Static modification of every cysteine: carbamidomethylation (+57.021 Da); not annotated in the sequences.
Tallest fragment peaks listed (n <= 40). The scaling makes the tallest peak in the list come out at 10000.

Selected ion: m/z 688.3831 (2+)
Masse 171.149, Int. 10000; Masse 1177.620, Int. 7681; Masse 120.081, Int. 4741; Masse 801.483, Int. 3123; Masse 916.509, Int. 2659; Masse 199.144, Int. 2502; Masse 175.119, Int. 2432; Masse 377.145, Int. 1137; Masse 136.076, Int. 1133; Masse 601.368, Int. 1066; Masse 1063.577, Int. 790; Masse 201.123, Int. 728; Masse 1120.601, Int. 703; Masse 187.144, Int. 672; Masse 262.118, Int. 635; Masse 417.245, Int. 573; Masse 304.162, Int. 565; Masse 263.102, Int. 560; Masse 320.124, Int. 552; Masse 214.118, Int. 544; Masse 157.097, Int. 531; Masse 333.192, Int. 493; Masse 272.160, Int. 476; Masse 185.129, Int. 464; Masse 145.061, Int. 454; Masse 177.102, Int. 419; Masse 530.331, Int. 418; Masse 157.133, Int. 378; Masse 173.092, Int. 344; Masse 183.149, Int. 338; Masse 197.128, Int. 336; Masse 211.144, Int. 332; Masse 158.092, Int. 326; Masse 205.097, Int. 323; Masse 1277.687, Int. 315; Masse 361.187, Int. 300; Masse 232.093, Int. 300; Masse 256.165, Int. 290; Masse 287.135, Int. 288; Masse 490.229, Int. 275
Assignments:
ion	m/z
y1 +R	175.119
y2 +E	304.162
y3 +I	417.245
y4 +L	530.331
y5 +A	601.368
y7 +LS	801.483
y8 +D	916.509
y9 +F	1063.577
y10 +G	1120.601
y11 +G	1177.620
b2 +VV	199.144
b3 +G	256.165
y1-17	158.092
y2-17	287.135
a2	171.149
int(VG)	157.097
int(AL-28)	157.133
int(GF-28)	177.102
int(AL)	185.129
int(LS)	201.123
int(GF)	205.097
int(VGG)	214.118
int(GGF)	262.118
int(FD)	263.102
int(LSA)	272.160
int(GFD)	320.124
int(VGGF)	361.187
int(GGFD)	377.145
imm. F	120.081
Likeliest peptide: VVGGFDLSALIER
Est. probability: 0.99
Other possibilities: -
Molecular formula: C62H102N16O19
Monoisotopic mass: 1374.7507 Da
Precursor error: +0.7 ppm
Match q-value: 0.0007
Source protein: Circadian clock oscillator protein KaiC (kaiC, Q79PF4)
Neutral mass: 1374.752 Da
Peptide ends: one end was not made by the enzyme

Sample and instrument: Organism(s): Synechococcus elongatus PCC 7942 = FACHB-805. Isolated thylakoid membranes digested in-solution with trypsin (Rapigest, ammonium bicarbonate), C18 StageTip desalting; nanoLC-MS/MS on a Q Exactive in data-dependent top-10 mode; label-free quantification in Progenesis QI. Conditions of this sample: strain: PCC 7942; material: isolated thylakoid membranes; genotype: wild type; medium: BG11; treatment: growth light (40 µmol photons m-2 s-1); time: 14 days. The protease used was trypsin. The spectra were recorded on Q Exactive.